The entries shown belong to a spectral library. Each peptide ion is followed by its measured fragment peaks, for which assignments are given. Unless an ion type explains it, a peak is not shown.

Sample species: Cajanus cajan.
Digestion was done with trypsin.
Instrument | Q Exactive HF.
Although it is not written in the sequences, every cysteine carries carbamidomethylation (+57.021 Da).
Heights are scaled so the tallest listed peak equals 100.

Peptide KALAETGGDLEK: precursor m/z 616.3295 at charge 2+
130.086 36 y1-NH3
147.113 63 y1
157.133 13 AL-CO internal
182.129 15 b2-H2O
183.113 12 b2-NH3
185.129 15 AL internal
200.139 26 b2
258.145 33 y2-H2O
276.155 14 y2
295.213 30 b3-H2O
313.223 30 b3
331.124 8 TGGD internal
389.240 31 y3
504.266 10 y4
513.303 12 b5
607.819 9 parent-NH3^2+
618.308 46 y6
719.354 64 y7
830.389 12 y8-H2O
843.421 53 b9
848.400 67 y8
919.434 100 y9
956.500 9 b10
1032.523 86 y10
1085.544 14 b11
1103.566 74 y11
Certainty: 99%

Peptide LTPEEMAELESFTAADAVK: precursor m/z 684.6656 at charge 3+
130.086 19 y1-NH3
147.112 33 y1
173.092 11 TA internal
187.144 43 a2
197.128 17 b2-H2O
199.108 27 TP internal
201.087 15 AE internal
207.112 26 SF-CO internal
215.138 50 b2
227.102 46 PE internal
235.107 11 SF internal
243.133 21 EL internal
246.181 11 y2
249.123 6 FT internal
258.108 18 AAD internal
259.092 7 EE internal
317.218 29 y3
329.145 15 AADA internal
329.180 6 y7-H2O^2+
332.126 6 EMA internal
356.144 100 PEE internal
357.175 6 ADAV internal
359.155 13 TAAD internal
432.245 25 y4
461.168 13 EEMA internal
487.184 37 PEEM internal
503.282 46 y5
558.221 30 PEEMA internal
574.318 51 y6
675.366 90 y7
687.265 59 PEEMAE internal
701.319 11 b6
772.355 11 b7
822.437 36 y8
883.385 14 b8-H2O
891.453 11 y9-H2O
901.392 14 b8
909.466 48 y9
1020.492 10 y10-H2O
1038.507 17 y10
1039.513 21 y10 13C
Certainty: 99%

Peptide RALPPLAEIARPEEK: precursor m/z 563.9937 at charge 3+
130.087 10 y1-NH3
147.113 12 y1
201.087 5 AE internal
211.119 2 b2-NH3
219.645 30 b4^2+
228.146 5 b2
243.134 2 EI internal
258.145 8 y2-H2O
268.171 14 b5^2+
276.155 6 y2
313.235 9 a3
341.229 100 b3
421.740 6 y7^2+
438.281 12 b4
502.250 9 y4
521.781 4 y9^2+
594.865 7 b11^2+
620.424 17 a6
648.418 35 b6
658.351 6 y5
666.365 2 y12-H2O^2+
691.461 9 a7
707.912 15 b13^2+
719.457 17 b7
729.389 27 y6
758.435 11 y14-H2O^2+
772.432 10 b14^2+
820.504 7 a8
842.473 27 y7
848.498 23 b8
953.508 6 y8-H2O
971.516 27 y8
1024.544 5 y9-H2O
1042.553 34 y9
1155.638 7 y10
1252.688 5 y11
Certainty: 99%

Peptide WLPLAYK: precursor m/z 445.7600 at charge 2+
130.086 13 y1-NH3
136.075 21 imm. Y
147.113 30 y1
159.091 55 imm. W
272.175 90 a2
282.181 85 PLA internal
292.165 9 y2-H2O
293.149 3 y2-NH3
296.179 6 y5^2+
300.170 2 b2
310.175 48 y2
381.212 59 y3
494.297 20 y4
591.349 100 y5
704.434 10 y6
Certainty: 99%